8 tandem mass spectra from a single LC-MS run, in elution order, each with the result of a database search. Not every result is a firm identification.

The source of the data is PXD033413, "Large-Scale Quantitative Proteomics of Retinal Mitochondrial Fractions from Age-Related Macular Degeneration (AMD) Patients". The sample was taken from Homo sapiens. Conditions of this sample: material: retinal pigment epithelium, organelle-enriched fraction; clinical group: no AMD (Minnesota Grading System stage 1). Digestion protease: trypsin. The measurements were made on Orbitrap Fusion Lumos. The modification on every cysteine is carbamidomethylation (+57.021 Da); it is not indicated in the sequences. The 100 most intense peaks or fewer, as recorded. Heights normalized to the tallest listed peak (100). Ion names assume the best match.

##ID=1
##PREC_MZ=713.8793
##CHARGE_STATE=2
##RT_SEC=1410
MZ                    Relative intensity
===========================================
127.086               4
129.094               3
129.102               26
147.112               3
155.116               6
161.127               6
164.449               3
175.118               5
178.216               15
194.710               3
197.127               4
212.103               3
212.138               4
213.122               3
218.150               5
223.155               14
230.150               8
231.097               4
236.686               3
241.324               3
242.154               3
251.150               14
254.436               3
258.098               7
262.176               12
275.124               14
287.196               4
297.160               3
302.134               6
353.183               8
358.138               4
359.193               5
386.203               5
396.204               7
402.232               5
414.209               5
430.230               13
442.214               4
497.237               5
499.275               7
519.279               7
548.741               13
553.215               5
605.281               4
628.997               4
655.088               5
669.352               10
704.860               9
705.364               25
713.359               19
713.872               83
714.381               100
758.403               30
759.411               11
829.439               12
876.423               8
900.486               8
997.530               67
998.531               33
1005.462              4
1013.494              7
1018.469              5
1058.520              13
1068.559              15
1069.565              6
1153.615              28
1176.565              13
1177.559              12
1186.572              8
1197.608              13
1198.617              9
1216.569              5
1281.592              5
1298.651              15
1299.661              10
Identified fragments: y1 = 161.127; b2-H2O = 212.138; b2-NH3 = 213.122; b2 = 230.150; int TE = 231.097; y2 = 262.176; int TEA = 302.134; b3 = 359.193; a4 = 402.232; b4 = 430.230; int PAAQE = 497.237; y10²⁺ = 499.275; y4 = 519.279; b7 = 669.352; p-NH3²⁺ = 705.364; y7 = 758.403; y7+i = 759.411; y8 = 829.439; y9 = 900.486; y10 = 997.530; y10+i = 998.531; y11 = 1068.559; y11+i = 1069.565; y12 = 1197.608; y12+i = 1198.617; y13 = 1298.651; y13+i = 1299.661
Possible sequences:
1. KTEAPAAPAAQETK[+14.0157]: 0.40
2. KTEAPAAPAAQE[+14.0157]TK: 0.20

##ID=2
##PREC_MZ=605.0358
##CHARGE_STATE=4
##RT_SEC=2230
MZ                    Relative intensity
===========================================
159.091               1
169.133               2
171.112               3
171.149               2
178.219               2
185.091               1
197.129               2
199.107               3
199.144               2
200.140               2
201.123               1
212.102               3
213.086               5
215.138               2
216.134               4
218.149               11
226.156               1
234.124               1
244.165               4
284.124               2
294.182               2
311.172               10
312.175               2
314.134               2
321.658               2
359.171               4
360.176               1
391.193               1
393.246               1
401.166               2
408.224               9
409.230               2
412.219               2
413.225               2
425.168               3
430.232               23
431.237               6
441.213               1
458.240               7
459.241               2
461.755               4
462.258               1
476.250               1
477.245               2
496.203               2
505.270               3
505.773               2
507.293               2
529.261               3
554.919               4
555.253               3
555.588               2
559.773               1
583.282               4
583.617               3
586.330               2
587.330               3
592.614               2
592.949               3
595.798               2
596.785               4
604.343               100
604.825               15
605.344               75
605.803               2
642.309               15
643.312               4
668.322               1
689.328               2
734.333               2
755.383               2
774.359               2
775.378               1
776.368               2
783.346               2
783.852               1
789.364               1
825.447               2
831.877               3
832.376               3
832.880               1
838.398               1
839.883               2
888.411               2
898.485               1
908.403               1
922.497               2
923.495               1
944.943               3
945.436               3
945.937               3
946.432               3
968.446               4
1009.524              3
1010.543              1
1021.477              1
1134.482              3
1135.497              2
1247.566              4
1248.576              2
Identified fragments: immonium W = 159.091; a2 = 171.112; b2 = 199.107; y2-H2O = 200.140; y2-NH3 = 201.123; y2 = 218.149; int PDA = 284.124; b3 = 314.134; y6²⁺ = 321.658; b4 = 401.166; y4-H2O = 412.219; int PDPD = 425.168; y4 = 430.232; y4+i = 431.237; int PEHI = 477.245; int PDPDA = 496.203; b5 = 529.261; b14³⁺ = 554.919; b14³⁺+i = 555.253; b14³⁺+2i = 555.588; y10²⁺ = 559.773; b15³⁺ = 592.614; b15³⁺+i = 592.949; y6 = 642.309; y6+i = 643.312; int PEHIPD = 689.328; y7 = 755.383; b14²⁺ = 831.877; b14²⁺+i = 832.376; b14²⁺+2i = 832.880; b15²⁺ = 888.411; y16²⁺ = 944.943; y16²⁺+i = 945.436; y16²⁺+2i = 945.937; y16²⁺+3i = 946.432; y9 = 1021.477
Possible sequences:
1. PTDSKPEDWDKPEHIPDPDAK: 0.99
Error: -1.7 ppm | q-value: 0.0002 | Source protein: Calreticulin (CALR, P27797) | Position in protein: 228-248 | Specificity: one end was not made by the enzyme

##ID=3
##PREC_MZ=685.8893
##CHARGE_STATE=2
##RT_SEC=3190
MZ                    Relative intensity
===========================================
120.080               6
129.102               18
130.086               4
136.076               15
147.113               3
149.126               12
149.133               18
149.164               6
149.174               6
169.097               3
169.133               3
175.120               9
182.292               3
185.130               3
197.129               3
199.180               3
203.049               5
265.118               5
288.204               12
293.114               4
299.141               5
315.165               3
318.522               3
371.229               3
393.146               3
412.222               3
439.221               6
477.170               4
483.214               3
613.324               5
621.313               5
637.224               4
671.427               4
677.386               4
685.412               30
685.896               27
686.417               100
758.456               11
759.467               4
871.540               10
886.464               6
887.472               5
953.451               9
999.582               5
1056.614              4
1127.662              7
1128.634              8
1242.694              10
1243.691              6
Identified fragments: y1 = 175.120; y2 = 288.204; b3 = 315.165; int ISGL = 371.229; b5-NH3 = 483.214; b6 = 613.324; y6 = 671.427; p-NH3²⁺ = 677.386; p²⁺ = 685.896; y7 = 758.456; y8 = 871.540; y9 = 999.582; y10 = 1056.614; y11 = 1127.662; y12 = 1242.694; y12+i = 1243.691
Possible sequences:
1. KDAGQISGLNVLR: 0.99
Error: -2.7 ppm | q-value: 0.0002 | Source protein: Stress-70 protein, mitochondrial (HSPA9, P38646) | Position in protein: 206-218 | Specificity: one end was not made by the enzyme

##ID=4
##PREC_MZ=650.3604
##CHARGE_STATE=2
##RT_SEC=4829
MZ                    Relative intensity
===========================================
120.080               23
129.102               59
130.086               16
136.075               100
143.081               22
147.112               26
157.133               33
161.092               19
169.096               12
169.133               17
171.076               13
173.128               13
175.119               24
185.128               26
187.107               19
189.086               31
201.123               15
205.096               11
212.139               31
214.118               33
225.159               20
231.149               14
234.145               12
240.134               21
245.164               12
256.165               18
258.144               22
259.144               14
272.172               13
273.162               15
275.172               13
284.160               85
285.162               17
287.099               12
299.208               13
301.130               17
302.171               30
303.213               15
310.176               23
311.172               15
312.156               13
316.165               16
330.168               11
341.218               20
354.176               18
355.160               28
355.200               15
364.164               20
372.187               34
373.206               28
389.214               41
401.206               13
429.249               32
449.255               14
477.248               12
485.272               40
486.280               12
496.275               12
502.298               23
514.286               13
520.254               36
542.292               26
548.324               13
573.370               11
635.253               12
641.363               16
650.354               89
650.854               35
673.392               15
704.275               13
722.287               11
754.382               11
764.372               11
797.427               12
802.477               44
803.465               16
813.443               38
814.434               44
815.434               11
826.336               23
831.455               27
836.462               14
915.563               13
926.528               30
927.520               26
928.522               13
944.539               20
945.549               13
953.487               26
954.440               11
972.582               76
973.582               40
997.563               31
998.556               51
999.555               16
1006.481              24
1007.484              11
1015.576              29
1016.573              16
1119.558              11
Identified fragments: -
Possible sequences: unassigned

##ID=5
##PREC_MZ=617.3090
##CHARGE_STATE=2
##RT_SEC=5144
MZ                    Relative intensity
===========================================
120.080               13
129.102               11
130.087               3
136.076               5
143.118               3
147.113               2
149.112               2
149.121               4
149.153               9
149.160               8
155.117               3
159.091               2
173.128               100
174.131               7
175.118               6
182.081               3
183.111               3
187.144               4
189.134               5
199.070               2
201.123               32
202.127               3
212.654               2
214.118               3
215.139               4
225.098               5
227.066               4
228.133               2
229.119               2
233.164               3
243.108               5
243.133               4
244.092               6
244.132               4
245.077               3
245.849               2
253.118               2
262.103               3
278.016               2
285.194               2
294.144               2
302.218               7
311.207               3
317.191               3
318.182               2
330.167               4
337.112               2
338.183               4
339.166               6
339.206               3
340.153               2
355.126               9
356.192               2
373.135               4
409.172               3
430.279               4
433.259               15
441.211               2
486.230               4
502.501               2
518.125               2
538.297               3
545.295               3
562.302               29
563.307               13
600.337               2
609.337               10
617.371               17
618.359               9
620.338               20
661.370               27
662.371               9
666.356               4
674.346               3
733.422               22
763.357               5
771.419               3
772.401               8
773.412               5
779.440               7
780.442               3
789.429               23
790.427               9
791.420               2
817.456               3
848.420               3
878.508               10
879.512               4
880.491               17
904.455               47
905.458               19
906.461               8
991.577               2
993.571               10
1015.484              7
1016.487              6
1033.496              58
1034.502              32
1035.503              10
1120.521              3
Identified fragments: a2 = 173.128; a2+i = 174.131; b2-H2O = 183.111; y1 = 189.134; b2 = 201.123; b2+i = 202.127; int LE-CO = 215.139; int ED-H2O = 227.066; int QV = 228.133; int VE = 229.119; int LE = 243.133; int DQ = 244.092; int ED = 245.077; y2-NH3 = 285.194; y2 = 302.218; b3 = 330.167; int EDQ-H2O = 355.126; int EDQ = 373.135; y3 = 433.259; y4 = 562.302; y4+i = 563.307; y5 = 661.370; y5+i = 662.371; y6-H2O = 771.419; y6-NH3 = 772.401; y6-NH3+i = 773.412; y6 = 789.429; y6+i = 790.427; y7 = 904.455; y7+i = 905.458; y7+2i = 906.461; y8-H2O = 1015.484; y8-H2O+i = 1016.487; y8 = 1033.496; y8+i = 1034.502; y8+2i = 1035.503
Possible sequences:
1. SLEDQVEMLR[+14.0157]: 0.90
Error: -2.9 ppm | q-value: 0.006 | Source protein: Glucosidase 2 subunit beta (PRKCSH, P14314) | Position in protein: 168-177

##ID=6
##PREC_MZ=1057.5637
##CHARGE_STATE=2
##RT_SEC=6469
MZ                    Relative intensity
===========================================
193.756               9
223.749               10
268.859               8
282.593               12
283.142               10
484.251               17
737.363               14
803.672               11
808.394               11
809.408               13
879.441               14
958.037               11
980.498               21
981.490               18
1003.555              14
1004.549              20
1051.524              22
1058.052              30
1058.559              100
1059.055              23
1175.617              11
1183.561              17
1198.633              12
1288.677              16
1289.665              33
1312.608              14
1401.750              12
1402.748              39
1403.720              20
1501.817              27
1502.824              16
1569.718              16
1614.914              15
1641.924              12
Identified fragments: y8 = 1004.549; y10 = 1175.617; y11 = 1289.665; y12 = 1402.748; y13 = 1501.817; y13+i = 1502.824; y14 = 1614.914
Possible sequences:
1. AENGKLVINGNPITIFQ[+0.9840]ER: 0.40
2. AENGKLVINGN[+0.9840]PITIFQER: 0.40

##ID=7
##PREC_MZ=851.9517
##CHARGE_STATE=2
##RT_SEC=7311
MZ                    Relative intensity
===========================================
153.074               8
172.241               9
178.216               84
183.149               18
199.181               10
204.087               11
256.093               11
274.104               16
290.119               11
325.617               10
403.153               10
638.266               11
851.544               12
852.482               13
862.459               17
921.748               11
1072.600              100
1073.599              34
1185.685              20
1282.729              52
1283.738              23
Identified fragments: b3-H2O = 256.093; b3 = 274.104; y8 = 862.459; y10 = 1072.600; y10+i = 1073.599; y11 = 1185.685; y12 = 1282.729; y12+i = 1283.738
Possible sequences:
1. DGTFPLPIGE[+14.0157]SVTVTR: 0.25
2. DGTFPLPIGESVTVTR[+14.0157]: 0.10

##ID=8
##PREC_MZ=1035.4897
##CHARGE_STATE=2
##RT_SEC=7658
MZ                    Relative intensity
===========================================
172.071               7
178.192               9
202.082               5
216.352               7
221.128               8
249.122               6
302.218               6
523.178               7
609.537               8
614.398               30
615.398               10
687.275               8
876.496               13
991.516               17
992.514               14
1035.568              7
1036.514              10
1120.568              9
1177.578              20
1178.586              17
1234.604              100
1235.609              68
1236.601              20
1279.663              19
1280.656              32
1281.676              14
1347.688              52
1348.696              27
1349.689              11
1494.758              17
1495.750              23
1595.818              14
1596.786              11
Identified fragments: int NG = 172.071; int TF-CO = 221.128; int TF = 249.122; y2 = 302.218; y5 = 614.398; y5+i = 615.398; y7 = 876.496; y8 = 991.516; y8+i = 992.514; y9 = 1120.568; y10 = 1177.578; y10+i = 1178.586; y11 = 1234.604; y11+i = 1235.609; y12 = 1347.688; y12+i = 1348.696; y12+2i = 1349.689; y13 = 1494.758; y13+i = 1495.750; y14 = 1595.818
Possible sequences:
1. STNGDTFLGGEDFDQALLR[+14.0157]: 0.85
Error: -2.6 ppm | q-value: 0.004 | Source protein: Stress-70 protein, mitochondrial (HSPA9, P38646) | Position in protein: 266-284